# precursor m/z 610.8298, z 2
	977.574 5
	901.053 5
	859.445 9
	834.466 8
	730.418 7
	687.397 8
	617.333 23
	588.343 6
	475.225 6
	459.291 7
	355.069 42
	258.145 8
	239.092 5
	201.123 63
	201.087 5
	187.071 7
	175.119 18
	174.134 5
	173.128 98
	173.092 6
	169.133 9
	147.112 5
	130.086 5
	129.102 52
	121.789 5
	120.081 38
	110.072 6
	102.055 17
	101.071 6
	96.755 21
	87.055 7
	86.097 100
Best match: SLGEFVEAQLK (almost certain, 99%)
Modified residues: none | Chemical formula: C55H89N13O18 | Intensity explained: 73% | Cleavages seen: 7 of 10 | Observed mass: 1219.645 Da | Stretches of unproven order: S1-L2, A8-L10
Peak labels:
- y1 +K, 147.11
- y4 +AQL, 459.29
- y5 +E, 588.34
- y6 +V, 687.40
- y7 +F, 834.47
- b2 +SL, 201.12
- b3 +G, 258.15
- y1-H2O, 129.10
- y1-NH3, 130.09
- a2, 173.13
- int. EA-CO, 173.09
- int. GE, 187.07
- int. EA, 201.09
- imm L/I, 86.10
- imm Q, 101.07
- imm E, 102.06
- imm F, 120.08
- a2 M+1, 174.13

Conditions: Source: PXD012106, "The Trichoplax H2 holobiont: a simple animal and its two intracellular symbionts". The sample derives from Trichoplax sp. H2. Proteolysis: trypsin. Instrument: Q Exactive, HCD.